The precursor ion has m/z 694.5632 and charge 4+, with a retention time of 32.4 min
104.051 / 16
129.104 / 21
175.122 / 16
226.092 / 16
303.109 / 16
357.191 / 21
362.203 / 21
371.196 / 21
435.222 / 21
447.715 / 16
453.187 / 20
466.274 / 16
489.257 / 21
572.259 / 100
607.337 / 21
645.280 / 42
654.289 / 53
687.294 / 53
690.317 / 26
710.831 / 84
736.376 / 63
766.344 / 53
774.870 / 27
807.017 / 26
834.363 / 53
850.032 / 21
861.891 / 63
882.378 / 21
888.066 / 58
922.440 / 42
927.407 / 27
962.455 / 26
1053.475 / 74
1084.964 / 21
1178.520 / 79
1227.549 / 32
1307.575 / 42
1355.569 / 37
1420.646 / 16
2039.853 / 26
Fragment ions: 104.05 -> imm M | 175.12 -> y1 | 371.20 -> int(QLE) | 453.19 -> int(HEW) | 572.26 -> y4 | 645.28 -> y10-H2O++ | 654.29 -> y10++ | 687.29 -> y5 | 690.32 -> precursor-NH3++++ | 710.83 -> y11++ | 736.38 -> b6 | 766.34 -> y12-NH3++ | 774.87 -> y12++ | 807.02 -> y18+++ | 834.36 -> y6 | 850.03 -> y19+++ | 861.89 -> y13++ | 888.07 -> y20+++ | 922.44 -> b7 | 927.41 -> y14++ | 962.46 -> y7 | 1053.48 -> b8 | 1084.96 -> y16++ | 1178.52 -> y9 | 1227.55 -> b9 | 1307.58 -> y10 | 1355.57 -> b10 | 1420.65 -> y11 | 2039.85 -> y15
Top candidate: INELHEWMC(+71.04)QLESEKFDHMER 99%
Mods: propionamide on C9
Calculated monoisotopic mass: 2774.2251 Da
Cleavages seen: 16 of 20
Protein match: Troponin T type 3a (skeletal, fast) (tnnt3a, A0A8C4NRE8)
Location: 232-252
Stretches of unproven order: L4-H5, S13-E14, H18-E20

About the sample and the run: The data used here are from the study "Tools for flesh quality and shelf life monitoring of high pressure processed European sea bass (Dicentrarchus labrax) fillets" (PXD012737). In terms of species, the sample is from Dicentrarchus labrax. Proteins were proteolysed with trypsin. Tandem mass spectra were obtained on TripleTOF 5600.